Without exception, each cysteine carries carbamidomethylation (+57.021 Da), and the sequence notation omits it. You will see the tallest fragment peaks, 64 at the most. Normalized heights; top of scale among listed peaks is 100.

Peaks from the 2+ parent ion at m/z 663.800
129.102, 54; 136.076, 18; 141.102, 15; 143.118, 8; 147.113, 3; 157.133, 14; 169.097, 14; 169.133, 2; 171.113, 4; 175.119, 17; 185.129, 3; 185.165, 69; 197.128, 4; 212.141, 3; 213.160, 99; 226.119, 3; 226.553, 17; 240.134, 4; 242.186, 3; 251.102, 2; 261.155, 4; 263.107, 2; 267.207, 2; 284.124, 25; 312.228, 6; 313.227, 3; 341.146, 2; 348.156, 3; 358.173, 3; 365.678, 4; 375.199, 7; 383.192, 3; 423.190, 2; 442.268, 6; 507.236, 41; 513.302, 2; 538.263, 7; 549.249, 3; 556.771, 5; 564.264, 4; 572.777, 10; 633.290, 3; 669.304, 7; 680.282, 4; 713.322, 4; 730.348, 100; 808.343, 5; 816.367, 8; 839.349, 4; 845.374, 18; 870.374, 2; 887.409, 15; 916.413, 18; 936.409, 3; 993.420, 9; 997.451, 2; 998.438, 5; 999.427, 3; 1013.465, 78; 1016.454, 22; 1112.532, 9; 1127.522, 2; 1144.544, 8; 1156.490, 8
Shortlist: {"AVYGQQMNEMR": "90%"}
PTMs: none | Share of listed intensity explained: 9% | Bond coverage: 7 of 10 | Protein match: Zn-dependent protease-like protein (Ferpe_1908, H9UEL4) | Taxon: Fervidobacterium pennivorans | Measured neutral mass: 1325.585 Da | Termini: one end was not made by the enzyme
Assignments:
imm(Y) 136.076
y1 175.119
y8 993.420
y9 1156.490
a2 143.118
y6 808.343
y5 680.282
b2 171.113
y4 549.249
y7 936.409

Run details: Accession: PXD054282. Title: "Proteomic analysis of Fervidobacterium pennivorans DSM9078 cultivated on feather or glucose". The sample is from Fervidobacterium pennivorans DSM 9078. Experimental condition: strain: DSM 9078; genome: CP003260. The proteins had been digested by trypsin. Instrument for these spectra: Orbitrap Exploris 480.